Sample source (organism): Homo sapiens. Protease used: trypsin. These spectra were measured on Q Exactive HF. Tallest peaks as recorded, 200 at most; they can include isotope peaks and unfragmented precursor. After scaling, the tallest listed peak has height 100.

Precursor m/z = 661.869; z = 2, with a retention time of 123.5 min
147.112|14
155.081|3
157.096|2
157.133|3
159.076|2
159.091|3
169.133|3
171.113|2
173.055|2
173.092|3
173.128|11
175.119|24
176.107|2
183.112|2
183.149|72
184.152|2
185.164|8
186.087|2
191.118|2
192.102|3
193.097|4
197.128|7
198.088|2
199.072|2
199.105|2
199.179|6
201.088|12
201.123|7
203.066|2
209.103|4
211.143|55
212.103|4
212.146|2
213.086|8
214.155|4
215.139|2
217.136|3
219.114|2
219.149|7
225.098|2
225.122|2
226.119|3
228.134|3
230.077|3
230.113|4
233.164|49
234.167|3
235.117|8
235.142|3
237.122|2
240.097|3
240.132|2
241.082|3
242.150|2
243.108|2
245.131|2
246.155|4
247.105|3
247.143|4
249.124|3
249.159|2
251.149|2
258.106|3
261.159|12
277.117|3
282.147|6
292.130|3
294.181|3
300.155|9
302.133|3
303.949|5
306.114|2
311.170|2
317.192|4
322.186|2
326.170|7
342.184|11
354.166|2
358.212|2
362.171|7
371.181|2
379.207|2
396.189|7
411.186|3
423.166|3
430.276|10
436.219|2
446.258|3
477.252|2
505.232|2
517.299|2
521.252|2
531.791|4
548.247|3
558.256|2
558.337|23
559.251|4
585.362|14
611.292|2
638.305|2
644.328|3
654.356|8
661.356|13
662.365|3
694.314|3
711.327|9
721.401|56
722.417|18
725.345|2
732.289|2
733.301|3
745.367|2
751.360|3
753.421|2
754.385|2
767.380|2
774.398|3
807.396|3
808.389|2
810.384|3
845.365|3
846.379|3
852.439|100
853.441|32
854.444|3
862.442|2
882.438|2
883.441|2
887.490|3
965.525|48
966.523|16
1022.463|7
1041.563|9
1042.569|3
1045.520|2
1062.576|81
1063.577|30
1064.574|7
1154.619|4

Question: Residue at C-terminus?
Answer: Arginine [R].

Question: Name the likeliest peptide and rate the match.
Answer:
1. FLPLMYQLAAR (prob. 0.99)

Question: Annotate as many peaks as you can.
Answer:
mz,ion
175.119,y1
246.155,y2
317.192,y3
430.276,y4
558.337,y5
721.401,y6
852.439,y7
965.525,y8
1062.576,y9
531.791,y9++
261.159,b2
358.212,b3
233.164,a2
183.149,LP-CO internal
211.143,LP internal
214.155,QL-CO internal
217.136,LM-CO internal
242.150,QL internal
245.131,LM internal
292.130,YQ internal
342.184,PLM internal
184.152,LP-CO internal iso1
212.146,LP internal iso1
234.167,a2 iso1
853.441,y7 iso1
854.444,y7 iso2
966.523,y8 iso1
1063.577,y9 iso1
1064.574,y9 iso2

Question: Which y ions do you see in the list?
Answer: y1, y2, y3, y4, y5, y6, y7, y8 and y9.

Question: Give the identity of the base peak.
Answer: It is y7 at m/z 852.439: the last 7 residues (MYQLAAR), charge 1+.

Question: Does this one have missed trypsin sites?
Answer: No missed sites.